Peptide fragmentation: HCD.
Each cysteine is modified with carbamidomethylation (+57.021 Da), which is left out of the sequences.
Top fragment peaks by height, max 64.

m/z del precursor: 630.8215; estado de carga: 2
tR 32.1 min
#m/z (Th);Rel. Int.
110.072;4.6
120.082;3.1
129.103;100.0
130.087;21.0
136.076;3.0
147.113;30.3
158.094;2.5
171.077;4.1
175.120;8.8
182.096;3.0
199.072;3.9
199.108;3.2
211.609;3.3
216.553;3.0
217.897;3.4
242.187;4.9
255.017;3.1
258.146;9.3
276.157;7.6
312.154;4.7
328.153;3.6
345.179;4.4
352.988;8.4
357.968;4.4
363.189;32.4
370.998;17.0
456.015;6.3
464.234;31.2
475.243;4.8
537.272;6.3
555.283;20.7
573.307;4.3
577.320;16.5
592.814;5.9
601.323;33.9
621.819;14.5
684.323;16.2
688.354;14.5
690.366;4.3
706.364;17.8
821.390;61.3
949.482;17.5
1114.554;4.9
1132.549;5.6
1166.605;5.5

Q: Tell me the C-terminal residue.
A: The residue is lysine (K).

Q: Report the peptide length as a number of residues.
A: The peptide has 11 residues.

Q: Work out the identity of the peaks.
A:
y1 +K 147.113
y2 +E 276.157
y3 +S 363.189
y4 +T 464.234
y5 +I 577.320
y6 +E 706.364
y7 +D 821.390
y8 +K 949.482
y8^2 475.243
b2 +[Gln->pyro-Glu]-QS 199.072
b3 +L 312.154
b5 +KD 555.283
b6 +E 684.323
y1-H2O 129.103
y1-NH3 130.087
y2-H2O 258.146
y3-H2O 345.179
y6-H2O 688.354
b5-H2O 537.272
a2 171.077
parent-H2O^2 621.819
internal-LK 242.187

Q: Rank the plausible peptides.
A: [Gln->pyro-Glu]-QSLKDEITSEK (confidence 0.99)